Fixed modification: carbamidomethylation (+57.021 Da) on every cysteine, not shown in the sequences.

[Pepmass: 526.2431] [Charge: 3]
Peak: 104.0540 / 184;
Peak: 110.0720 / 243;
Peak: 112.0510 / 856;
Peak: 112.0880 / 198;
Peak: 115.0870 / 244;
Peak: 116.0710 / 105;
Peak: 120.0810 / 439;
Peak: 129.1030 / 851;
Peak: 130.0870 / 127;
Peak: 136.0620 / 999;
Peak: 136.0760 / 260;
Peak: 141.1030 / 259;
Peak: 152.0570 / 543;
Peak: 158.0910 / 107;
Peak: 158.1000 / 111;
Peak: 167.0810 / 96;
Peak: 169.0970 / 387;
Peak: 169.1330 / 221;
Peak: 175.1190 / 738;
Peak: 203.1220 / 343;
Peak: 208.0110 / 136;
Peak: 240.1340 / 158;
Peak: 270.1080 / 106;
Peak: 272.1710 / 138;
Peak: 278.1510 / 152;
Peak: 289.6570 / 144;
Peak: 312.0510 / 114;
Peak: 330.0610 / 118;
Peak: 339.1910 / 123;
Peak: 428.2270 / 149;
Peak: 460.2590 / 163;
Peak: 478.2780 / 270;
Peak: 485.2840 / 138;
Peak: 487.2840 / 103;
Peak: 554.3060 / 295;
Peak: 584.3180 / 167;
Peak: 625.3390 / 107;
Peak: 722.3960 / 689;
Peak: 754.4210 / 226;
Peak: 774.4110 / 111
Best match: MVS[Phospho]EAEKPAPANPR, 90%
Modified residues: phosphorylation on S3
Formula: C63H106N19O24PS
Precursor error: -2.6 ppm
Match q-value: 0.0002
Observed mass: 1575.707 Da
Peak annotations: 104.0540: imm M | 112.0880: imm R-NH3 | 158.0910: y1-NH3+ | 175.1190: y1+ | 203.1220: a2+ | 240.1340: int APA | 272.1710: y2+ | 554.3060: y5+ | 625.3390: y6+ | 722.3960: y7+

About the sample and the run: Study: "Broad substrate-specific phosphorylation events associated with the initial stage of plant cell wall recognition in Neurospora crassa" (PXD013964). The analysed material came from Neurospora crassa. Conditions of this sample: strain: FGSC 2489; genotype: wild type; medium: Vogel's salts, pre-grown on 2% sucrose; treatment: D-galacturonic acid + L-rhamnose; dose: 1 mM each; time: 2 minute; extract: IMAC phosphopeptide enrichment. Proteolysis: trypsin. The instrument was Q Exactive.